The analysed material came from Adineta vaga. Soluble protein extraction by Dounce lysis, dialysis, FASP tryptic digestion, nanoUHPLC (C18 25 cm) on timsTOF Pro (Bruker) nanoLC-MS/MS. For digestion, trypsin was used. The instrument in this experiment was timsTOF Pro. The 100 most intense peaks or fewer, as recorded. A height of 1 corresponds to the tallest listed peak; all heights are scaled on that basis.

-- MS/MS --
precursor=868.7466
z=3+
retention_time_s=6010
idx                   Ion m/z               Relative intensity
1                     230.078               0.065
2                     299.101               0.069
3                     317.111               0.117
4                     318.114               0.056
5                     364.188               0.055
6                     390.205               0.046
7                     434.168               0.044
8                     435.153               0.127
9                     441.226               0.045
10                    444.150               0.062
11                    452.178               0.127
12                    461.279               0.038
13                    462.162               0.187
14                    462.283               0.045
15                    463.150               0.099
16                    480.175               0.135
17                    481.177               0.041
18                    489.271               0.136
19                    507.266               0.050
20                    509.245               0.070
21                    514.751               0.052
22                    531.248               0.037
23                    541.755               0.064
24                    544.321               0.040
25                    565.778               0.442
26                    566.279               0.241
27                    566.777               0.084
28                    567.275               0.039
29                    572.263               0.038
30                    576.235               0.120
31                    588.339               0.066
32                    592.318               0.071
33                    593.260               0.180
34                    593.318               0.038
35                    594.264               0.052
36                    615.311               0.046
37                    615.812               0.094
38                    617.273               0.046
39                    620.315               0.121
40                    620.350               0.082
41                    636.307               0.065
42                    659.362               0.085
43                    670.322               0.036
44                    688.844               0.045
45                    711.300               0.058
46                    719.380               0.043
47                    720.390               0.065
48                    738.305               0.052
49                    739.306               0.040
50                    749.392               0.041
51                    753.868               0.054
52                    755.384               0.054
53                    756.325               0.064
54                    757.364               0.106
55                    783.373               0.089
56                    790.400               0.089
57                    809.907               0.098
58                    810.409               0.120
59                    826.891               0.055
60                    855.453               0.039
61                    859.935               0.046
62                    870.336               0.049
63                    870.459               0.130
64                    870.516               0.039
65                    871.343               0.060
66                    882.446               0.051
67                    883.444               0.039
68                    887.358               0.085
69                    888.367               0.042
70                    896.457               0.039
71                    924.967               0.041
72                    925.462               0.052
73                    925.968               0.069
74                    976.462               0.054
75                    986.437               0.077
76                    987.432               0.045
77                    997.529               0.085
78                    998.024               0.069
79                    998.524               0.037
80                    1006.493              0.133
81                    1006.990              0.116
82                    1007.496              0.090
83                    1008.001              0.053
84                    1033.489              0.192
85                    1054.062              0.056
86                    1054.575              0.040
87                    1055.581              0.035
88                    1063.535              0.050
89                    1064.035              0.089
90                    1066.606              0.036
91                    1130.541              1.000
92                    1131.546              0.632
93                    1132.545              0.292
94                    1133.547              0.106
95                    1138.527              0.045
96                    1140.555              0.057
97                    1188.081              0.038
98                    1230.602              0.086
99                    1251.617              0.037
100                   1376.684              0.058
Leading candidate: DNSYLYMVLEFVPGGEMFSHLR
How sure: 0.99
Modified residues: none | Elemental formula: C119H174N28O34S2 | Theoretical neutral mass: 2603.2189 Da | Share of listed intensity explained: 67% | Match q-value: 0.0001 | Order taken from the database: D1-N2, L9-E10, G15-E16, F18-R22
Ion assignments: 659.36: y5, 790.40: y6 +M, 976.46: y8 +GE, 1033.49: y9 +G, 1130.54: y10 +P, 565.78: y10++, 615.31: y11++ +V, 1376.68: y12 +F, 688.84: y12++, 809.91: y14++ +LE, 924.97: y16++ +MV, 1006.49: y17++ +Y, 1188.08: y20++ +SYL, 230.08: b2 +DN, 317.11: b3 +S, 480.18: b4 +Y, 593.26: b5 +L, 756.33: b6 +Y, 887.36: b7 +M, 986.44: b8 +V, 299.10: b3-H2O, 462.16: b4-H2O, 463.15: b4-NH3, 576.24: b5-NH3, 738.31: b6-H2O, 452.18: a4, 318.11: internal GEM, 364.19: internal SYL, 390.21: internal LEF, 489.27: internal VLEF, 507.27: internal LYMV, 481.18: b4 M+1, 566.28: y10++ M+1, 566.78: y10++ M+2, 567.28: y10++ M+3, 594.26: b5 M+1, 739.31: b6-H2O M+1, 810.41: y14++ M+1, 888.37: b7 M+1, 925.46: y16++ M+1, 925.97: y16++ M+2, 987.43: b8 M+1, 1006.99: y17++ M+1, 1007.50: y17++ M+2, 1008.00: y17++ M+3, 1131.55: y10 M+1, 1132.55: y10 M+2, 1133.55: y10 M+3